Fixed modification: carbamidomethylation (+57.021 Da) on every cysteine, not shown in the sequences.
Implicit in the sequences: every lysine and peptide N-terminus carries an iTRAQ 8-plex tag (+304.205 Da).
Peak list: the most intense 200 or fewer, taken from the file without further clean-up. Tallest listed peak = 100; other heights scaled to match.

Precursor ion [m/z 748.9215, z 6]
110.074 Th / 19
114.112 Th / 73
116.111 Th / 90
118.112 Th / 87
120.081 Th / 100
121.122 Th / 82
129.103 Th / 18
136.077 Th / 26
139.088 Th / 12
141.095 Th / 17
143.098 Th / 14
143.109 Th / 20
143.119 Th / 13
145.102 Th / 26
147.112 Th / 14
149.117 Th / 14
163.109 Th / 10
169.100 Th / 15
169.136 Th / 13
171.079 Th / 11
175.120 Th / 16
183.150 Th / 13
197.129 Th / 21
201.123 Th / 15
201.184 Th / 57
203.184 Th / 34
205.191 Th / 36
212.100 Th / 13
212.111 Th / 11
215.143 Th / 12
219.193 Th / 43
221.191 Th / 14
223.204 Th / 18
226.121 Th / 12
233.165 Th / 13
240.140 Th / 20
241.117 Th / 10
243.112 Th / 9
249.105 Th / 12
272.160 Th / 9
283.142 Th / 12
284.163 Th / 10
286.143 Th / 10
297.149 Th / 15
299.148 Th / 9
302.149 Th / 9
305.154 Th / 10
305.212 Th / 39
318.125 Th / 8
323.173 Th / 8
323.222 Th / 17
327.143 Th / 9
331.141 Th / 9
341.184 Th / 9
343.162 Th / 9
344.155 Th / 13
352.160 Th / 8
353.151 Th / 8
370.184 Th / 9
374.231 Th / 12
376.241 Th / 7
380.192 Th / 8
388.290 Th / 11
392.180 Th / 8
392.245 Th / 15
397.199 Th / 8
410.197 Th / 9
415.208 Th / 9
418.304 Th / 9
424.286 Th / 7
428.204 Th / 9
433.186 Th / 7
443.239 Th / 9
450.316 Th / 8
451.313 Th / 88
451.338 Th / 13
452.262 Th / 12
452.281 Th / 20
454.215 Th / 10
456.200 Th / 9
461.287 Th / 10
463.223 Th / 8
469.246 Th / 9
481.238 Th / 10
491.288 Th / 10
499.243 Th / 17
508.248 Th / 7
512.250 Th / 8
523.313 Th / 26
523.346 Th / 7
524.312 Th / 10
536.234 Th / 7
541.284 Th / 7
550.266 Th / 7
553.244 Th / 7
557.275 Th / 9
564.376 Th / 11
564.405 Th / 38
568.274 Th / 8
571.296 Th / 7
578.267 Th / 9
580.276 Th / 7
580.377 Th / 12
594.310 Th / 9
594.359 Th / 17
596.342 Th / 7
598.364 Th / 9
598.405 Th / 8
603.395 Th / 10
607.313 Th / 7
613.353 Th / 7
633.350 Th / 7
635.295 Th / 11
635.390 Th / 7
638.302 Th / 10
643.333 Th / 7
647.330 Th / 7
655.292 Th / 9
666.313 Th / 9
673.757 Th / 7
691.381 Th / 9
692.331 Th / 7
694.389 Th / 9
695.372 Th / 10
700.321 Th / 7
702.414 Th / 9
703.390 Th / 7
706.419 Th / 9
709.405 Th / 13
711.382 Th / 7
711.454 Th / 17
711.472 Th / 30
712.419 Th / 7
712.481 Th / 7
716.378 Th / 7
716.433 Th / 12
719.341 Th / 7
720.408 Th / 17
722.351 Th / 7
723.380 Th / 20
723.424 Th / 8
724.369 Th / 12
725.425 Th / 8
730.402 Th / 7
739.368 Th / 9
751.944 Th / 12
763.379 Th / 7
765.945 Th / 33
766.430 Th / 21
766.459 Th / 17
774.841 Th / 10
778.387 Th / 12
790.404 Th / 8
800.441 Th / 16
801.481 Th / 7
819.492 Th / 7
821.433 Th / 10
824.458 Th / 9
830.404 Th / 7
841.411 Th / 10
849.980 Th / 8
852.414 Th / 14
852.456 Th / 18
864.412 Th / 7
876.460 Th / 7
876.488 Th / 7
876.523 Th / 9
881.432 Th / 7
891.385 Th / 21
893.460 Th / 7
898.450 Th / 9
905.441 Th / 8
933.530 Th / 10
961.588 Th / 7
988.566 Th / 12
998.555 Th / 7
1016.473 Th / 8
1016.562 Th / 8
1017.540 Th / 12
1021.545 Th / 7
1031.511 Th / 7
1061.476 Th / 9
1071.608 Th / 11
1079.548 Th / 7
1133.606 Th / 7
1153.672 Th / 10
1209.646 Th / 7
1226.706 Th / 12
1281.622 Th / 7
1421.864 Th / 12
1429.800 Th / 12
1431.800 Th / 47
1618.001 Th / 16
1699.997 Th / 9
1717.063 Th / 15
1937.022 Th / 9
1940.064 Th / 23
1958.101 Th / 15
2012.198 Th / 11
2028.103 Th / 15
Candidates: {"FAAEEFKVPAATSAIITNDGIGINPAQTAGNVFLK": "90%"}
PTMs: only the fixed ones; Calculated mass: 4487.4832 Da; Matched intensity: 30%; Cleavages seen: 14 of 34; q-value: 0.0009; Protein: Ubiquitin-fold modifier 1 (RAB31, A0ABI7ZQ74); Protein's organism: Felis catus; Stretches of unproven order: F6-K7, P9-A10, A11-S13, A14-I15, I16-N24, P25-Q27, T28-V32
Labelled peaks: 114.112 -> tag reporter; 116.111 -> tag reporter; 118.112 -> tag reporter; 121.122 -> tag reporter; 272.160 -> internal-SAI; 283.142 -> internal-NPA; 286.143 -> internal-DGI; 305.212 -> tag ion; 341.184 -> internal-PAAT; 343.162 -> internal-DGIG; 344.155 -> internal-TAGN; 424.286 -> a1; 451.313 -> y1; 452.281 -> b1; 523.313 -> b2; 524.312 -> b2 iso1; 564.405 -> y2; 594.359 -> b3; 711.472 -> y3; 712.481 -> y3 iso1; 725.425 -> y11²⁺; 765.945 -> b8²⁺; 849.980 -> b10²⁺; 852.456 -> b5; 876.488 -> b11-H2O²⁺; 1071.608 -> b15²⁺; 1153.672 -> y8; 1226.706 -> b18-H2O²⁺; 1431.800 -> b7; 1940.064 -> b13-H2O; 1958.101 -> b13

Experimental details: The biological source of the sample is Felis catus. Sample details: time: 7 days post-infection. Proteolysis was carried out with trypsin. Spectra were acquired on TripleTOF 5600.